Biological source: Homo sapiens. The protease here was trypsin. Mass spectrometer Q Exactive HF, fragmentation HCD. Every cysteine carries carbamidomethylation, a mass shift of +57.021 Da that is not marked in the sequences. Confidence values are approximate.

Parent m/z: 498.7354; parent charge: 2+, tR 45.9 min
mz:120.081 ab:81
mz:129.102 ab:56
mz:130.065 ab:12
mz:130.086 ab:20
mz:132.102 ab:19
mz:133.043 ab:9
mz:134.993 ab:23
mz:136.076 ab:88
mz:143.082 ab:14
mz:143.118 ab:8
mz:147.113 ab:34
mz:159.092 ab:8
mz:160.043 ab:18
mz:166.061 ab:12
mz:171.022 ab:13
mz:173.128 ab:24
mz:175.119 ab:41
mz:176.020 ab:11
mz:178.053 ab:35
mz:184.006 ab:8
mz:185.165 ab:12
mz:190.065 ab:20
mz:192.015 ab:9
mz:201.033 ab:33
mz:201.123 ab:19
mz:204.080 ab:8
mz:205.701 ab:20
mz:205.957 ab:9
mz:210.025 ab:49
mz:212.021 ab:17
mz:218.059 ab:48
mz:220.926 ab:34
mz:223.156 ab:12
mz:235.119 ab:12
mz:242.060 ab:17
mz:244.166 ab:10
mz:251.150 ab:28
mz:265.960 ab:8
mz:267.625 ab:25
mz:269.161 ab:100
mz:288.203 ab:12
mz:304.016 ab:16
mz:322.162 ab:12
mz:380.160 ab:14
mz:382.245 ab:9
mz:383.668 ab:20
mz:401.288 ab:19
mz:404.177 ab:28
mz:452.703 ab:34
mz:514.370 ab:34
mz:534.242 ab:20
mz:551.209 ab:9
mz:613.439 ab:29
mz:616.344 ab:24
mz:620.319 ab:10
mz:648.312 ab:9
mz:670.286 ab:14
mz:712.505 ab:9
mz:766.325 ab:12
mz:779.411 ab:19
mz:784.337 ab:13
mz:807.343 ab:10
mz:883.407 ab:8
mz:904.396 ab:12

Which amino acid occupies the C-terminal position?
Leucine or isoleucine, i.e. L/I.

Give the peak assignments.
120.081 is immonium F, 132.102 is y1, 133.043 is immonium C(cam), 136.076 is immonium Y, 190.065 is a2, 218.059 is b2, 251.150 is y2-H2O, 269.161 is y2, 382.245 is y3, 616.344 is y5, 779.411 is y6

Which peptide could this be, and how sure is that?
GCYSFIHL
ID confidence: confident

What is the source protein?
NACHT, LRR and PYD domains-containing protein 2 (NLRP2, Q9NX02), residues 497 to 504; it is shared, with other genes numbering 1.

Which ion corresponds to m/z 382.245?
At m/z 382.245 the ion is y3, which denotes the last 3 residues (IHL), charge 1+.

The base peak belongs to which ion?
The peak at m/z 269.161 belongs to y2, i.e. the last 2 residues (HL), charge 1+.

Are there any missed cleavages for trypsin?
No, none.